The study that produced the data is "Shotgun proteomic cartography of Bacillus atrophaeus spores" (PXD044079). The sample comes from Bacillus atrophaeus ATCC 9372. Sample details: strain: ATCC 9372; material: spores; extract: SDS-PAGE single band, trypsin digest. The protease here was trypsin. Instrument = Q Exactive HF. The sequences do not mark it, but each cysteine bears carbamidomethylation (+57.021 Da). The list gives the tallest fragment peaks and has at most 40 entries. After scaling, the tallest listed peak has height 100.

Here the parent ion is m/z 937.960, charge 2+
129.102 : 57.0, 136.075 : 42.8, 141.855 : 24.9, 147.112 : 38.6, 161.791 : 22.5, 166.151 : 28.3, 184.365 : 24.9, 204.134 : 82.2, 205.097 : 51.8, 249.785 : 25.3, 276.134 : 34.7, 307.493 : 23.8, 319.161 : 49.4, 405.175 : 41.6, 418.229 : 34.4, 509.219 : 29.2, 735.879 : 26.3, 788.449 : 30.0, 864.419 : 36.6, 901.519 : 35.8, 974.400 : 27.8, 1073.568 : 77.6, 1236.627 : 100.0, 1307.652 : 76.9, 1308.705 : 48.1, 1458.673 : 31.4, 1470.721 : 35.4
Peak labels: 147.112 = y1 +K; 204.134 = y2 +G; 319.161 = y3 +D; 418.229 = y4 +V; 788.449 = y7 +KEI; 901.519 = y8 +I; 1073.568 = y10 +GD; 1236.627 = y11 +Y; 1470.721 = y13 +YA; 735.879 = y13++; 864.419 = y16++ +GAE; 205.097 = b2 +FG; 276.134 = b3 +A; 405.175 = b4 +E; 974.400 = b9; 129.102 = y1-H2O; 136.075 = imm Y
First choice: FGAEYAYGDIKEIVDGK, probability 0.99
Mods: none | Calculated monoisotopic mass: 1873.9098 Da | Share of listed intensity explained: 71% | Bond coverage: 12 of 16 | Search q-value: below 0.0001 | From protein: Thioredoxin reductase (BATR1942_15300, A0ABM5M1P7) | Location: 75-91 | Observed mass: 1873.905 Da | Stretches of unproven order: Y5-A6, G8-D9, K11-I13